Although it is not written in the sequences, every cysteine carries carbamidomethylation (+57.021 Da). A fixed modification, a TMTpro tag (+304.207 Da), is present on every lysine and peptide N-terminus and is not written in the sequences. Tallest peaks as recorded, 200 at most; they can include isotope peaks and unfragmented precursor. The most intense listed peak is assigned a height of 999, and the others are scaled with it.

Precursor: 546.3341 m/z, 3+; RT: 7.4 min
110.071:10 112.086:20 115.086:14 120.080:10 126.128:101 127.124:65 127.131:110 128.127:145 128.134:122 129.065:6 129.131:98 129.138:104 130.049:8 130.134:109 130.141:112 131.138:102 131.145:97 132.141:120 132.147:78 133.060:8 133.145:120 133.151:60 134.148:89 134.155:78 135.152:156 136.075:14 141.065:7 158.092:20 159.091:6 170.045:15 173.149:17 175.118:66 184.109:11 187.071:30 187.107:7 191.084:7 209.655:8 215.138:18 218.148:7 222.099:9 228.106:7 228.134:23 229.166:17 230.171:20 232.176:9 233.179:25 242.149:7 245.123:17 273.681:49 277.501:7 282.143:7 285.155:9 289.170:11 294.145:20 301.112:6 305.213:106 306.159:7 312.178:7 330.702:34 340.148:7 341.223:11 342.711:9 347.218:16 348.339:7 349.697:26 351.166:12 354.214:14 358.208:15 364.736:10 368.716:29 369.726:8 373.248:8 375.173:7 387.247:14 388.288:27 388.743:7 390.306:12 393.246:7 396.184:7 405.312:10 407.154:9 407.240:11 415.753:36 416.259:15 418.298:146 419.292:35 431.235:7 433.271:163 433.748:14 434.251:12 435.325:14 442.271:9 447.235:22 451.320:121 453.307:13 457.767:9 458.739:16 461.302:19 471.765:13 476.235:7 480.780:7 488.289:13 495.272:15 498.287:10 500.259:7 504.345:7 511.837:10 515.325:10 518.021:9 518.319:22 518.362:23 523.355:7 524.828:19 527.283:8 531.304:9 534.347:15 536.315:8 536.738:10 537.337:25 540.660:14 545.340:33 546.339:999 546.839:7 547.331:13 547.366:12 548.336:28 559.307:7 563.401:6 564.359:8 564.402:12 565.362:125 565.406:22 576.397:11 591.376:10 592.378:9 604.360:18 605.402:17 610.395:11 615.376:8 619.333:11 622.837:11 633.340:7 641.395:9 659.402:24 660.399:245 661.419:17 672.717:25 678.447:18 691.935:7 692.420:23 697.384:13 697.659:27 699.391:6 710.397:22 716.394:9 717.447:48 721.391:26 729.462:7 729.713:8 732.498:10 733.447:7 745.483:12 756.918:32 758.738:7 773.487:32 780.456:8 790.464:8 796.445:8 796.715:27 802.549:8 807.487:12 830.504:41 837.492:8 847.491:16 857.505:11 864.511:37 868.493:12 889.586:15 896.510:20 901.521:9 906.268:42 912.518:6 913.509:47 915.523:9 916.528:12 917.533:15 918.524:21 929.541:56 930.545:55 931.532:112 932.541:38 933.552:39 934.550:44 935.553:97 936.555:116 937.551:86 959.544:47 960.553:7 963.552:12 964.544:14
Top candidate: LQNLGELNK, high
PTMs: only the fixed ones | Elemental formula: C60[13C]14H127N15[15N]4O21 | Calculated mass: 1635.9805 Da | Mass error: -0.0 ppm | Explained intensity: 42% | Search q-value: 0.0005 | Protein: Sestrin-1 (SESN1, Q9Y6P5) | Protein positions: 161-169 | Species: Homo sapiens | Residues the ladder does not order: Q2-N3
What each peak is: reporter ion at 126.128; reporter ion at 127.124; reporter ion at 127.131; reporter ion at 128.127; reporter ion at 128.134; reporter ion at 129.131; reporter ion at 129.138; reporter ion at 130.134; reporter ion at 130.141; reporter ion at 131.138; reporter ion at 131.145; reporter ion at 132.141; reporter ion at 132.147; reporter ion at 133.145; reporter ion at 133.151; reporter ion at 134.148; reporter ion at 134.155; reporter ion at 135.152; int(NLG) at 285.155; whole tag at 305.213; a1 at 390.306; b1 at 418.298; y1 at 451.320; a2 at 518.362; p-17^3 at 540.660; y2-17 at 548.336; y2 at 565.362; b3 at 660.399; y3-17 at 661.419; y3 at 678.447; b4 at 773.487; y4-17 at 790.464; y4 at 807.487; b5 at 830.504; y5-17 at 847.491; y5 at 864.511; b6 at 959.544; b6 M+1 at 960.553

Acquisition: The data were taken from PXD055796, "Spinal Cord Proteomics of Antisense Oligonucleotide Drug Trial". Taxon: Homo sapiens. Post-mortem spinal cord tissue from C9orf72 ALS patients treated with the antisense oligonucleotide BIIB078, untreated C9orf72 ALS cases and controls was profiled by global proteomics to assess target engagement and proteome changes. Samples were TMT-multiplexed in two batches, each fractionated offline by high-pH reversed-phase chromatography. Experimental condition: run type: fraction series; material: spinal cord tissue; extract: high-pH reversed-phase peptide fraction; fraction: 06. Protease for the digest: trypsin. Peptides were fragmented with HCD and the spectra were recorded on Orbitrap Astral.